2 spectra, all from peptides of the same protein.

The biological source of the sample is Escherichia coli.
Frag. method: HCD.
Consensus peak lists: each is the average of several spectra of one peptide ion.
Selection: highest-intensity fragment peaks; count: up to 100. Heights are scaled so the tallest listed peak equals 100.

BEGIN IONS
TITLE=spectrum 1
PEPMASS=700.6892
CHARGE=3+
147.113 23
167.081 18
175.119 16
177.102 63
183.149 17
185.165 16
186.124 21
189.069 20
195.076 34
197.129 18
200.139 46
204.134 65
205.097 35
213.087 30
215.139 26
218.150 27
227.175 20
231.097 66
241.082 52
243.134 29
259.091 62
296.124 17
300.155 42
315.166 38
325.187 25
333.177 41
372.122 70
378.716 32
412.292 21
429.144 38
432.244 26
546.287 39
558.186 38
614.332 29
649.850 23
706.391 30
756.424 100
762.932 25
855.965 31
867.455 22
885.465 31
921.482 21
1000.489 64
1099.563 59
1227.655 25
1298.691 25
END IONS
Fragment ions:
147.11 → y1 +K
204.13 → y2 +G
333.18 → y3 +E
432.24 → y4 +V
546.29 → y5 +N
756.42 → y7 +PL
378.72 → y7²⁺
885.47 → y8 +E
1000.49 → y9 +D
1099.56 → y10 +V
1227.66 → y11 +K
614.33 → y11²⁺
1298.69 → y12 +A
649.85 → y12²⁺
706.39 → y13²⁺ +L
762.93 → y14²⁺ +I
855.97 → y16²⁺ +GE
921.48 → y17²⁺ +M
259.09 → b2 +EE
186.12 → y2-H2O
315.17 → y3-H2O
867.46 → y8-H2O
241.08 → b2-H2O
372.12 → b3-H2O
429.14 → b4-H2O
558.19 → b5-H2O
231.10 → a2
189.07 → int. MG
200.14 → int. AK
215.14 → int. EI-CO
227.18 → int. IL
243.13 → int. EI
300.16 → int. GEI
325.19 → int. PLN
412.29 → int. LAKV
Interpretation: EEMGEILAKVDEPLNVEGK - 99%

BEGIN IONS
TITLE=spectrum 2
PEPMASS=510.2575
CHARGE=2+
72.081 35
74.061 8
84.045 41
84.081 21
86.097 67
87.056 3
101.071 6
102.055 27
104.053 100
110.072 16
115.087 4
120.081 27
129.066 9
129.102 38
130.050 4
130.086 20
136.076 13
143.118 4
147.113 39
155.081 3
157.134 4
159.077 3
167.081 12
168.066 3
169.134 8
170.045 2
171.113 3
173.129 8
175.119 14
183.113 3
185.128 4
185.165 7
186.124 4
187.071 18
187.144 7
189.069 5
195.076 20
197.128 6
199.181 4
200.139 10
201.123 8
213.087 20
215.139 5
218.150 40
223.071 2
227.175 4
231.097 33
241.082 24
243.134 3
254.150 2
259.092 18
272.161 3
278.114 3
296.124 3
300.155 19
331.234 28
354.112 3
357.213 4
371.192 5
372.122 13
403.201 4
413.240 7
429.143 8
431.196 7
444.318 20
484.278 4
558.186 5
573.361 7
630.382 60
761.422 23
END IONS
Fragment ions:
147.11 → y1 +K
218.15 → y2 +A
331.23 → y3 +L
444.32 → y4 +I
573.36 → y5 +E
630.38 → y6 +G
761.42 → y7 +M
259.09 → b2 +EE
129.10 → y1-H2O
130.09 → y1-NH3
200.14 → y2-H2O
201.12 → y2-NH3
241.08 → b2-H2O
372.12 → b3-H2O
429.14 → b4-H2O
558.19 → b5-H2O
102.06 → a1
231.10 → a2
157.13 → int. LA-CO
159.08 → int. GE-CO
185.13 → int. LA
187.07 → int. GE
189.07 → int. MG
199.18 → int. IL-CO
215.14 → int. EI-CO
227.18 → int. IL
243.13 → int. EI
300.16 → int. GEI
413.24 → int. GEIL
431.20 → int. MGEI
84.05 → imm. E-H2O
84.08 → imm. K-NH3
86.10 → imm. L/I
104.05 → imm. M
Interpretation: EEMGEILAK - 99%

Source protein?
Signal recognition particle receptor FtsY (ftsY, P10121).

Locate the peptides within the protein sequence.
EEMGEILAK (273-281), EEMGEILAKVDEPLNVEGK (273-291).

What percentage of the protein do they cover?
4% (19 of 497 residues).